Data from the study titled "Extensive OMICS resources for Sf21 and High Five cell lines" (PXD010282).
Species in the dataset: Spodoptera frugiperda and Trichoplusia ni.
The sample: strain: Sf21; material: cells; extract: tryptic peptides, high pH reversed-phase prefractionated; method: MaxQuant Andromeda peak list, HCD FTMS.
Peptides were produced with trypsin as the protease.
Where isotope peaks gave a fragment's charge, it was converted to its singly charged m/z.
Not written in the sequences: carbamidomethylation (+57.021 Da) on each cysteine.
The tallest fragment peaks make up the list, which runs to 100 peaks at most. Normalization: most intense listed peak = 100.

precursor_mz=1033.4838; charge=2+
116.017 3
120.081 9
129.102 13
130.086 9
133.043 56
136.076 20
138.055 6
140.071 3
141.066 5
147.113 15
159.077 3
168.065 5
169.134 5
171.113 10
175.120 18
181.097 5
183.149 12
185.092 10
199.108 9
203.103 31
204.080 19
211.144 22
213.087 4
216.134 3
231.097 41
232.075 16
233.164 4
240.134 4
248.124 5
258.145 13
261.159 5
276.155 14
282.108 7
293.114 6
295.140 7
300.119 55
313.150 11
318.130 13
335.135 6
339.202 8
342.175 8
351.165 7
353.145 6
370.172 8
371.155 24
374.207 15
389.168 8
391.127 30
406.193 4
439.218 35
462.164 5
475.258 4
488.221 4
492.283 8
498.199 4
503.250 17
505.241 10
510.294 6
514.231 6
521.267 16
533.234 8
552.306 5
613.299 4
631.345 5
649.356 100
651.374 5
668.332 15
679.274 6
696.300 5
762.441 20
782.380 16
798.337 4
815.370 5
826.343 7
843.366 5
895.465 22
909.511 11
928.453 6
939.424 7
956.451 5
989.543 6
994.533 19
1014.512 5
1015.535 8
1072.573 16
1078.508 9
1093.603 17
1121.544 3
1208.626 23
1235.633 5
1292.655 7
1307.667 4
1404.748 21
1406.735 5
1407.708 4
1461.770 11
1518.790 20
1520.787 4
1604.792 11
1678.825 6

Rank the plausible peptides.
1) TECAPTNGYYFLPLYEK [99%]

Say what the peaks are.
  120.081 immonium F
  129.102 y(1)-18
  130.086 y(1)-17
  133.043 immonium C(cam)
  136.076 immonium Y
  147.113 y(1)
  203.103 a(2)
  213.087 b(2)-18
  231.097 b(2)
  258.145 y(2)-18
  276.155 y(2)
  295.140 int(PTN-18)
  313.150 int(PTN)
  335.135 int(NGY)
  370.172 int(PTNG)
  374.207 int(PLY)
  391.127 b(3)
  439.218 y(3)
  462.164 b(4)
  498.199 int(NGYY)
  503.250 int(PLYE)
  533.234 int(PTNGY)
  552.306 y(4)
  631.345 y(5)-18
  649.356 y(5)
  696.300 int(PTNGYY)
  762.441 y(6)
  909.511 y(7)
  1072.573 y(8)
  1235.633 y(9)
  1292.655 y(10)
  1604.792 y(13)

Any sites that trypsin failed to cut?
None.

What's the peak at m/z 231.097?
It is b(2) at m/z 231.097: the first 2 residues (TE), charge 1+.

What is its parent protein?
SFRICE_011490 (SFRICE_011490, A0A2H1VYC3, Spodoptera frugiperda), residues 60 to 76 (shared; other genes: 2).

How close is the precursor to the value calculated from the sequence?
The error is +1.3 ppm relative to the theoretical m/z of 1033.4824.